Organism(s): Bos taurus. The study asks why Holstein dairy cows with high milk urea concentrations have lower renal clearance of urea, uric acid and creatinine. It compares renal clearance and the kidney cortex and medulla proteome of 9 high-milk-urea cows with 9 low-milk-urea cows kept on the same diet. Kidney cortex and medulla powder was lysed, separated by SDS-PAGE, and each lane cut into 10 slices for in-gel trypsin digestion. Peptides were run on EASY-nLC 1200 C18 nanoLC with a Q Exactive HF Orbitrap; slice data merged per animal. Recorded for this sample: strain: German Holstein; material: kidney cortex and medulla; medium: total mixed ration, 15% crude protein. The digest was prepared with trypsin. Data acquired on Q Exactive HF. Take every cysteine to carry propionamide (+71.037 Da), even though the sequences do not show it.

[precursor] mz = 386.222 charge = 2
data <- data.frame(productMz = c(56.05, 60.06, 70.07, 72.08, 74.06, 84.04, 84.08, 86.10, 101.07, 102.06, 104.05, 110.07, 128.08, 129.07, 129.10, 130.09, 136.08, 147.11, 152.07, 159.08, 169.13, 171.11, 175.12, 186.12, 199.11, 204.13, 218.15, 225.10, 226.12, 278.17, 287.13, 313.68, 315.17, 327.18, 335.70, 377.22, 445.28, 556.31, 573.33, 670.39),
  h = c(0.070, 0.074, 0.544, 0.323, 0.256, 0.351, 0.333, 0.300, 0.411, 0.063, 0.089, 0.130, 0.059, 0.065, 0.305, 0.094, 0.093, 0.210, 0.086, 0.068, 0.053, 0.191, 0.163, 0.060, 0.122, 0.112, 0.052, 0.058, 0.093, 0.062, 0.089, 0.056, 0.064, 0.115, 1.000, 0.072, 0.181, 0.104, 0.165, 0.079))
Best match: TPQLQGK
How sure: secure, 99%
Modified residues: none | Formula: C33H58N10O11 | Intensity explained: 76% | Bond coverage: 5 of 6 | Protein match: Monofunctional C1-tetrahydrofolate synthase, mitochondrial (MTHFD1L, Q0VCR7) | Order not fixed by the main ion series: L4-Q5
Peak annotations:
m/z 335.70: y6^2
m/z 70.07: immonium P
m/z 101.07: immonium Q
m/z 84.04: immonium Q-NH3
m/z 84.08: immonium K-NH3
m/z 129.10: y1-H2O
m/z 86.10: immonium L/I
m/z 74.06: a1
m/z 147.11: y1
m/z 171.11: a2
m/z 445.28: y4
m/z 573.33: y5
m/z 199.11: b2
m/z 327.18: y6-NH3^2
m/z 204.13: y2
m/z 556.31: y5-NH3
m/z 130.09: y1-NH3
m/z 226.12: int(PQ)
m/z 670.39: y6
m/z 377.22: precursor-H2O^2
m/z 315.17: y3-NH3
m/z 186.12: y2-H2O